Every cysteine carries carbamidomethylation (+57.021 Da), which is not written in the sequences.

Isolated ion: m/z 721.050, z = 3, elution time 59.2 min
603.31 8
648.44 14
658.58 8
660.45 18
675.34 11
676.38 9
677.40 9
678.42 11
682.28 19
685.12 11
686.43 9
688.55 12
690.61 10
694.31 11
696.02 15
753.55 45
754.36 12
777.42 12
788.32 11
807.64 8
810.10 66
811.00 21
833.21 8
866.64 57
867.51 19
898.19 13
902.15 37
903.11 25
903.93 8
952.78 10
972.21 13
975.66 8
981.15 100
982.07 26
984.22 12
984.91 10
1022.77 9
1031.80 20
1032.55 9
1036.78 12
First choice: VTGTALLDAATDEATKSDLLR - 99%
Molecular formula: C91H157N25O35
Calculated mass: 2160.1274 Da
Matched intensity: 52%
Backbone bonds with an ion: 11 of 20
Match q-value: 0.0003
Organism: Trypanosoma cruzi
Observed mass: 2160.128 Da
Order taken from the database: A10-D12, E13-K16, S17-R21
Assignments: y5 (603.31) | y9 (1032.55) | y12²⁺ (660.45) | y13²⁺ (696.02) | y14²⁺ (753.55) | y15²⁺ (810.10) | y16²⁺ (866.64) | y17²⁺ (902.15) | y18²⁺ (952.78) | y19²⁺ (981.15) | y20²⁺ (1031.80)

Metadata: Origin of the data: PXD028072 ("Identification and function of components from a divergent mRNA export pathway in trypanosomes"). The sample is from Trypanosoma cruzi Dm28c. The sample: strain: Dm28c; genotype: wild type. Proteins were proteolysed with trypsin. Instrument for these spectra: LTQ Orbitrap XL ETD. Fragment masses are of low resolution, good to about 0.5 m/z.